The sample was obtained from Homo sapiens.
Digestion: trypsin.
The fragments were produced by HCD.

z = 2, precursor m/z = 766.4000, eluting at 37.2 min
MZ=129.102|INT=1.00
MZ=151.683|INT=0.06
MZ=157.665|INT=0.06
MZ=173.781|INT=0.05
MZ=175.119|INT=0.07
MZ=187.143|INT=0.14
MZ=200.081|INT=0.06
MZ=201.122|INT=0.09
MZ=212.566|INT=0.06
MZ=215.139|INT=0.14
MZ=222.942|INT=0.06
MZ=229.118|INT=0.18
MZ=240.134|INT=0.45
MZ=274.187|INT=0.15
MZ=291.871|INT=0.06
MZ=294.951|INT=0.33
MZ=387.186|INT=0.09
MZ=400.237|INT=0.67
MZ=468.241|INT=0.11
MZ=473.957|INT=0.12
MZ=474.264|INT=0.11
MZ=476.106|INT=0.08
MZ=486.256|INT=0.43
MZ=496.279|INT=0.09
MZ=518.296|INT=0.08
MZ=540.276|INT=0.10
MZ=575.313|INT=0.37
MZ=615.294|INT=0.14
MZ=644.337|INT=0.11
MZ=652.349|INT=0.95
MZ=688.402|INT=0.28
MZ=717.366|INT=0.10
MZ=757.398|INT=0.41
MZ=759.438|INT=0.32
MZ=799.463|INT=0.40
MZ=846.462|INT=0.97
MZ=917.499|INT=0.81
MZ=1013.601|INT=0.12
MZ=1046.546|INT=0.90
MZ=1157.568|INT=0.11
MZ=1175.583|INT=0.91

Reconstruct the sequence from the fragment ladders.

Precursor neutral mass is 1530.785 Da (m/z 766.4000, charge state 2+).

y-ion ladder, read starting at the C-terminus, from H2O plus a proton (19.018):
y1 175.119: +156.101 = R
y2 274.187: +99.068 = V
y4 474.264: +200.077 = possibly A + E (order not shown)
y5 575.313: +101.049 = T
y6 688.402: +113.089 = L/I
y7 759.438: +71.036 = A
y8 846.462: +87.024 = S
y9 917.499: +71.037 = A
y10 1046.546: +129.047 = E
y11 1175.583: +129.037 = E
Last y ion to whole peptide (MH+): 356.21 = a gap, left open

Reading the b ions from the N-terminus, with a proton (1.007) as the start:
b2 229.118: +228.111 = possibly D + L/I, or E + V, or M + P (order not shown)
b4 486.256: +257.138 = possibly E + K, or R + T (order not shown)
b5 615.294: +129.038 = E

Between the cleavages of b 229.118 and y 1175.583, by the precursor mass: 128.10 = K

So far the sequence reads [gap 228.111]KEEASALT[gap 200.077]VR, with masses in place of the unread parts. Read L as L or I.

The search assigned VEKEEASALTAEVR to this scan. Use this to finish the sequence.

Gap 228.111 -> VE (228.111)
Gap 200.077 -> AE (200.080)
The whole peptide comes to 1530.789 Da, against 1530.785 measured.

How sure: 0.99
Explained peaks: 175.119 y1; 274.187 y2; 474.264 y4; 575.313 y5; 688.402 y6; 759.438 y7; 846.462 y8; 917.499 y9; 1046.546 y10; 1175.583 y11; 652.349 y12++; 229.118 b2; 486.256 b4; 615.294 b5; 387.186 b7++; 1157.568 y11-H2O; 468.241 b4-H2O; 201.122 a2; 757.398 p-H2O++; 187.143 internal LT-CO; 215.139 internal LT